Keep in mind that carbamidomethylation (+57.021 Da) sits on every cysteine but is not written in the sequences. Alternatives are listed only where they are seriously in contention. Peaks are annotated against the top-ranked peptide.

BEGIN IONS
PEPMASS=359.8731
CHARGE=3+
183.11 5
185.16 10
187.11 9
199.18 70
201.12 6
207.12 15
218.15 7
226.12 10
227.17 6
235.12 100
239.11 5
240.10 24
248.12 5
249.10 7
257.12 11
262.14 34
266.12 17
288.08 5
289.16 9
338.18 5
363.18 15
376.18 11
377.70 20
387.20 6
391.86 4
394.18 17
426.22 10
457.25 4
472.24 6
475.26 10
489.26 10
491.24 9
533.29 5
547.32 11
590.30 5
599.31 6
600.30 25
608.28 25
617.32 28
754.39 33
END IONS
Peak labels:
  235.12 internal PH
  199.18 a2
  262.14 y2
  754.39 y6
  617.32 y5
  600.30 y5-NH3
  377.70 y6++
  394.18 internal HQQ
  266.12 internal HQ
  207.12 internal PH-CO
  363.18 internal PHQ
  257.12 internal QQ
  489.26 y4
  426.22 y7++
  599.31 y5-H2O
  472.24 y4-NH3
  227.17 b2
  590.30 internal PHQQV
  457.25 b8-H2O++
Top hit: ILPHQQVDK (99%)
Formula: C48H80N14O14; Cleavages seen: 5 of 8; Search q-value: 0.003; Measured neutral mass: 1076.597 Da; Order taken from the database: Q6-V7, D8-K9

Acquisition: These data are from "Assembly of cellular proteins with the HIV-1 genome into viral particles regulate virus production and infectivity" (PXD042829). The sample was sourced from Homo sapiens. Experimental condition: strain: SupT1; material: whole-cell lysate; dataset: whole-cell proteome. Proteins were cut into peptides with trypsin. Instrument of acquisition: Q Exactive. Note that fragments of known charge are reported as if singly charged.